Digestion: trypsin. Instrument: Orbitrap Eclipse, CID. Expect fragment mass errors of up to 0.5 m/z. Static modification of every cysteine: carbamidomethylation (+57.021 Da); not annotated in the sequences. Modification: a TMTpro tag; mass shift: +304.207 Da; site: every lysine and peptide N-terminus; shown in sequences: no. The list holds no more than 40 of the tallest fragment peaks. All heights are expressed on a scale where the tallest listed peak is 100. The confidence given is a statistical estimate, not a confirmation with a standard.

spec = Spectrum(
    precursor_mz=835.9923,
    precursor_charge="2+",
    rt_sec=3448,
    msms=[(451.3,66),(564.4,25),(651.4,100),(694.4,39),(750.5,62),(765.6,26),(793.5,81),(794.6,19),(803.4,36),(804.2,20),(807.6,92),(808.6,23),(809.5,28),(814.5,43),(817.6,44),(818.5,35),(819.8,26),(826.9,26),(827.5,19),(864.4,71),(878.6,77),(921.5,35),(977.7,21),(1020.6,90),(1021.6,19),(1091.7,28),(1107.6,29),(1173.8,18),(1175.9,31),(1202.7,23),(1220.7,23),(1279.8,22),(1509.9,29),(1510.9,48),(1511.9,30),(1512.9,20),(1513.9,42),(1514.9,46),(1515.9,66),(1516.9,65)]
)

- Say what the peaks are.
  451.3	y1
564.4	y2
651.4	y3
694.4	b4
750.5	y4
793.5	b5
794.6	b5 M+1
807.6	y5
808.6	y5 M+1
826.9	p-H2O^2+
864.4	b6
878.6	y6
921.5	b7
977.7	y7
1020.6	b8
1021.6	b8 M+1
1091.7	y8
1107.6	b9
1202.7	b10-H2O
1220.7	b10
1279.8	y10

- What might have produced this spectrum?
  SGMNVAGVSLK (very high)

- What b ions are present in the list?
  b4, b5, b6, b7, b8, b9 and b10.

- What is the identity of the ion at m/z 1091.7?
  mz=1091.7; ion=y8; description=the last 8 residues (NVAGVSLK), charge 1+

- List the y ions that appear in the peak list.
  y1, y2, y3, y4, y5, y6, y7, y8 and y10.

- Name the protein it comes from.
  L-lactate dehydrogenase A chain (LDHA, P00338), residues 202 to 212.